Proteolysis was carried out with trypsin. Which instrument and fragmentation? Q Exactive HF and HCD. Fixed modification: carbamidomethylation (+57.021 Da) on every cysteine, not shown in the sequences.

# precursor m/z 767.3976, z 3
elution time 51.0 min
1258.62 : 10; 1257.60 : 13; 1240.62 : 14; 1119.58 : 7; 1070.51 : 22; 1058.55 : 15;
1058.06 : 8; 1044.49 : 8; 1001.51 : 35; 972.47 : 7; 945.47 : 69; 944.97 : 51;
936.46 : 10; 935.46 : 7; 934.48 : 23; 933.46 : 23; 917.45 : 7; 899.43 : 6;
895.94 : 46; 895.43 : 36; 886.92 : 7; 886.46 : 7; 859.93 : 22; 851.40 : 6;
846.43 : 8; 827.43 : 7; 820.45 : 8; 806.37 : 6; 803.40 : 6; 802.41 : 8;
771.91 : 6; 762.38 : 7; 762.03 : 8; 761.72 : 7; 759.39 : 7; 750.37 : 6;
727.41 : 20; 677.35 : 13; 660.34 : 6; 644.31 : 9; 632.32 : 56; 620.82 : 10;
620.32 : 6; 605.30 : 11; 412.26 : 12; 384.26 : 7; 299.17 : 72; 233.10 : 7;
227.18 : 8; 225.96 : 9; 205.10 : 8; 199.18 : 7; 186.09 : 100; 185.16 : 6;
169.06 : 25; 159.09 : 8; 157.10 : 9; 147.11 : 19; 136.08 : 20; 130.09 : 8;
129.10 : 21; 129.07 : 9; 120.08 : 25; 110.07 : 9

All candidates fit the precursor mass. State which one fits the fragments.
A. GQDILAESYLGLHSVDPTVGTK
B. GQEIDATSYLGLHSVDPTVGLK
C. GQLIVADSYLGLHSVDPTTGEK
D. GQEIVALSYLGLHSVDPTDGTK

(C)
b and y ions matched in the spectrum: 3 for A, 3 for B, 17 for C and 3 for D.

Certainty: 99%
Assigned peaks: 110.07 is immonium H, 129.10 is y(1)-H2O, 130.09 is y(1)-NH3, 136.08 is immonium Y, 147.11 is y(1), 169.06 is b(2)-NH3, 186.09 is b(2), 199.18 is internal-LI-CO, 227.18 is internal-LI, 299.17 is b(3), 384.26 is a(4), 412.26 is b(4), 620.82 is y(12)++, 632.32 is y(6), 677.35 is y(13)++, 750.37 is y(14)-NH3++, 761.72 is precursor-NH3+++, 802.41 is y(15)++, 846.43 is y(8), 851.40 is y(16)-NH3++, 859.93 is y(16)++, 886.92 is y(17)-NH3++, 895.43 is y(17)++, 895.94 is y(17)++ isotope, 933.46 is y(9), 936.46 is y(18)-NH3++, 944.97 is y(18)++, 945.47 is y(18)++ isotope, 1001.51 is y(19)++, 1058.06 is y(20)++, 1070.51 is y(10), 1240.62 is y(12)